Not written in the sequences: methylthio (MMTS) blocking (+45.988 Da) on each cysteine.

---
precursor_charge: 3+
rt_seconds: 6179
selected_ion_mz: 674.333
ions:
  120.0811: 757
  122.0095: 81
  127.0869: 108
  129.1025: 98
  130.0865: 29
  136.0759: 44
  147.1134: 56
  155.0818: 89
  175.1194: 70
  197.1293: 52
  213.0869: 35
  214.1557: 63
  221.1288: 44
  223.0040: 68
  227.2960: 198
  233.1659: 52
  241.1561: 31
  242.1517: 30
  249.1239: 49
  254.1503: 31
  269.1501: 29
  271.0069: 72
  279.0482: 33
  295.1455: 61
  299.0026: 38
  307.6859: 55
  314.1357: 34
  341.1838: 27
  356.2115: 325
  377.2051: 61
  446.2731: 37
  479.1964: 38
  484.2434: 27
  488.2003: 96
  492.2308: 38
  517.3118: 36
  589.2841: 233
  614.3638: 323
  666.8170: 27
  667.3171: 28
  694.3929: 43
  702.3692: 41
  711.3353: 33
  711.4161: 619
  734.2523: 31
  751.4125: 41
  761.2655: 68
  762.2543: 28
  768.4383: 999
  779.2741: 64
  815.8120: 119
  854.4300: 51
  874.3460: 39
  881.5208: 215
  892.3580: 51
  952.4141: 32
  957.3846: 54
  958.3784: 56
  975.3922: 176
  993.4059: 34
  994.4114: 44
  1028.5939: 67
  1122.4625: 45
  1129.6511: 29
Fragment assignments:
m/z 175.1194: y1 +R
m/z 446.2731: y4 +SAI
m/z 517.3118: y5 +A
m/z 614.3638: y6 +P
m/z 307.6859: y6²⁺
m/z 711.4161: y7 +P
m/z 356.2115: y7²⁺
m/z 768.4383: y8 +G
m/z 881.5208: y9 +I
m/z 1028.5939: y10 +F
m/z 1129.6511: y11 +T
m/z 751.4125: y15²⁺
m/z 242.1517: b2 +QL
m/z 779.2741: b7
m/z 892.3580: b8 +L
m/z 993.4059: b9 +T
m/z 694.3929: y7-NH3
m/z 761.2655: b7-H2O
m/z 762.2543: b7-NH3
m/z 874.3460: b8-H2O
m/z 975.3922: b9-H2O
m/z 1122.4625: b10-H2O
m/z 214.1557: a2
m/z 127.0869: internal GP-CO
m/z 155.0818: internal GP
m/z 221.1288: internal TF-CO
m/z 249.1239: internal TF
m/z 279.0482: internal CE
m/z 120.0811: imm(F)
Candidate: QLCEDSGLTFIGPPASAIR - near certain, 99%
Chemical formula: C87H141N23O28S2 | Calculated mass: 2019.9758 Da | Intensity explained: 69% | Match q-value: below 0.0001 | Precursor neutral mass: 2019.977 Da | Specificity: one end was not made by the enzyme | Order not shown by the fragments: Q1-L2, C3-E4, D5-G7, S16-I18

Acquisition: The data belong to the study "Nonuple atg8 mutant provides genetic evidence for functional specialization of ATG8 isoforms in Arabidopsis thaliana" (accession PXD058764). The material is from Arabidopsis thaliana. Seedlings in ½ MS or nitrogen-free ½ MS overnight, 50 µM biotin 1 h; streptavidin pull-down, on-bead trypsin digestion; nanoLC C18 120 min gradient, Orbitrap Exploris 480 DDA with FAIMS (CV −45/−60/−75 V). Sample conditions: strain: Col-0; material: seedlings, 7-day-old; extract: streptavidin pull-down of biotinylated proteins, on-bead trypsin digest. Proteolytic enzyme: trypsin. Peptides were fragmented with HCD and the spectra were recorded on Orbitrap Exploris 480.